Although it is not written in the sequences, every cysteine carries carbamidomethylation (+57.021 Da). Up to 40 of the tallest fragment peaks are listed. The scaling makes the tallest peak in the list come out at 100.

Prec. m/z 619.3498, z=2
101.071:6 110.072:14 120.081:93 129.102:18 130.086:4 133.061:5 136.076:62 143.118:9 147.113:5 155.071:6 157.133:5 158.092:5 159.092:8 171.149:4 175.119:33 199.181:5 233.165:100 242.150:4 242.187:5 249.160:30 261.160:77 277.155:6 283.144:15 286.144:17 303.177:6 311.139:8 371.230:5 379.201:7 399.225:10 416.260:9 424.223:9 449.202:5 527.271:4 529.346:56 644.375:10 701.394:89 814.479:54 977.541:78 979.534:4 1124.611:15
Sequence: IFYIGDLIQR, almost certain, 99%
Mods: none
Elemental formula: C59H92N14O15
Theoretical neutral mass: 1236.6867 Da
Precursor mass error: -1.3 ppm
Explained intensity: 86%
Cleavages seen: 9 of 9
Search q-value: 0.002
Cleavage: one end was not made by the enzyme
Ion assignments:
101.071 6 imm. Q
110.072 14 ?
120.081 93 imm. F
129.102 18 ?
130.086 4 ?
133.061 5 ?
136.076 62 imm. Y
143.118 9 ?
147.113 5 ?
155.071 6 ?
157.133 5 ?
158.092 5 y1-NH3
159.092 8 ?
171.149 4 ?
175.119 33 y1
199.181 5 ?
233.165 100 a2
242.150 4 IQ internal
242.187 5 ?
249.160 30 YI-CO internal
261.160 77 b2
277.155 6 YI internal
283.144 15 FY-CO internal
286.144 17 ?
303.177 6 y2
311.139 8 FY internal
371.230 5 ?
379.201 7 ?
399.225 10 IGDL internal
416.260 9 y3
424.223 9 b3
449.202 5 YIGD internal
527.271 4 ?
529.346 56 y4
644.375 10 y5
701.394 89 y6
814.479 54 y7
977.541 78 y8
979.534 4 ?
1124.611 15 y9

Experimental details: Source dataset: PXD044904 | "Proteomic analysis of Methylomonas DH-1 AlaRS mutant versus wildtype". The sample was obtained from Methylomonas sp. The sample: strain: DH-1; material: cells; medium: nitrate mineral salts medium with 20% methane. Digestion protease: trypsin. These are HCD spectra acquired on Q Exactive Plus.